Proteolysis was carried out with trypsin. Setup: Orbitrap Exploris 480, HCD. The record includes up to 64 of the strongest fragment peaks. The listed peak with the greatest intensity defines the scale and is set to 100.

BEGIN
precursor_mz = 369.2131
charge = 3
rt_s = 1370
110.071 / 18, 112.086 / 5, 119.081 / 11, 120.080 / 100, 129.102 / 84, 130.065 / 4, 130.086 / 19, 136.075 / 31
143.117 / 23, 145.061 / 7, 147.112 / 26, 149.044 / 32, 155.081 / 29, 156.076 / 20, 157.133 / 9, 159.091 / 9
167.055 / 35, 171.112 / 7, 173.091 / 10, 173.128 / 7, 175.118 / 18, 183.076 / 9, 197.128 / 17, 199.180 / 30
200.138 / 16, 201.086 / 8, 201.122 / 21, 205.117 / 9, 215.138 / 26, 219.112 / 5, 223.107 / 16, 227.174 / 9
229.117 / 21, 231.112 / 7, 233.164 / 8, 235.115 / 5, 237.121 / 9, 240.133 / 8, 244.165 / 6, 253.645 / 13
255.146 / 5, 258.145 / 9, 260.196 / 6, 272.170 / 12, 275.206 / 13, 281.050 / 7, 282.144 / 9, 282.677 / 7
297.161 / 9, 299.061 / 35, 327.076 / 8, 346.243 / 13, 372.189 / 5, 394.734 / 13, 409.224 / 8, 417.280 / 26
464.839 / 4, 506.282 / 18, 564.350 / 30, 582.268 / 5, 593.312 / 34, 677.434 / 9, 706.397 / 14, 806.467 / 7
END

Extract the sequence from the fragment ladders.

Charge 3+ and m/z 369.2131 put the neutral mass of the precursor at 1104.617 Da.

Beginning at water plus a proton (19.018), read the y ions from the C-terminus:
y1 147.112: +128.094 = K
y2 275.206: +128.094 = K
y3 346.243: +71.037 = A
y4 417.280: +71.037 = A
y5 564.350: +147.070 = F
y6 677.434: +113.084 = L/I
y7 806.467: +129.033 = E
Beyond the last y ion, up to the whole peptide (MH+): 299.16 = a gap consistent with L/I + W

These steps get as far as [gap 299.16]ELFAAKK, leaving the gaps open. L is written for L/I.

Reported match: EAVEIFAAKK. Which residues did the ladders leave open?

EAV accounts for the 299.16 gap (calc. 299.148).
Total: 1104.618 Da calculated, 1104.617 Da from the precursor.

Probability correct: 99%
Assignments: F immonium 120.080 | y1-H2O 129.102 | y1-NH3 130.086 | y1 147.112 | a2 173.091 | b2-H2O 183.076 | b2 201.086 | y2 275.206 | b3-H2O 282.144 | y5++ 282.677 | y3 346.243 | y7-H2O++ 394.734 | y4 417.280 | y5 564.350 | y6 677.434 | y7 806.467